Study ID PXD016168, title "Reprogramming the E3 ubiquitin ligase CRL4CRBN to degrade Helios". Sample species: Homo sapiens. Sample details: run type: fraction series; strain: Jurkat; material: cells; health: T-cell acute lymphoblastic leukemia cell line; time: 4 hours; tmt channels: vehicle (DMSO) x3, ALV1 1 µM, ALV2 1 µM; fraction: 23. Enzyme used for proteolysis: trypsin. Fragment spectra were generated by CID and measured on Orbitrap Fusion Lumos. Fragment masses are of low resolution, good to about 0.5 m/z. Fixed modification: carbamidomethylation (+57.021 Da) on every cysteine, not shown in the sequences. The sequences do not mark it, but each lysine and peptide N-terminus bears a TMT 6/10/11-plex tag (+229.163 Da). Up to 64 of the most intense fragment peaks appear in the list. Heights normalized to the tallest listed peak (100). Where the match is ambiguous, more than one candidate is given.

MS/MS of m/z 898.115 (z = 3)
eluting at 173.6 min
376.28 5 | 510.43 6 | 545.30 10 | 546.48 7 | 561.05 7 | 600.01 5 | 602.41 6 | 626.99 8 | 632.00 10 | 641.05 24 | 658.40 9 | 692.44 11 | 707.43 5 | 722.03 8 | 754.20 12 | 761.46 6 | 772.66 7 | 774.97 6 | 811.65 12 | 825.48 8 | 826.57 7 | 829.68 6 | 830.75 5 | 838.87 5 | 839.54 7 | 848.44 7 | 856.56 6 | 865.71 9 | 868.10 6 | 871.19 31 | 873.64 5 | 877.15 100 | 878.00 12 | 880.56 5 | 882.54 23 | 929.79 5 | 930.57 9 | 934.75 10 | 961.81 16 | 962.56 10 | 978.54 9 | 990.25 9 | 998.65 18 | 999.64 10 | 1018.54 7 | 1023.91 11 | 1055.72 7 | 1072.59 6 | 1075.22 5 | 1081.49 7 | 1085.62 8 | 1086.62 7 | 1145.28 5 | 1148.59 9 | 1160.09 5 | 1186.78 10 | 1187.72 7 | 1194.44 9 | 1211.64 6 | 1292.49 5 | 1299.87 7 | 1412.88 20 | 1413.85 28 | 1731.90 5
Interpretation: M[Oxidation]FGLMHGTCPETSGGLLICLPR
Posterior probability: 0.70
Alternative assignments: MFGLM[Oxidation]HGTCPETSGGLLICLPR, probability 0.30
Same sequence; the site is what is uncertain.
Marked peaks, taking the likeliest candidate: b7^2 (510.43), y4 (545.30), b8^2 (561.05), b9-18^2 (632.00), b9^2 (641.05), y5 (658.40), b11^2 (754.20), b5 (825.48), y17^2 (934.75), b16^2 (961.81), y9 (998.65), y9 iso1 (999.64), y11 (1186.78), y11 iso1 (1187.72), y13 (1412.88)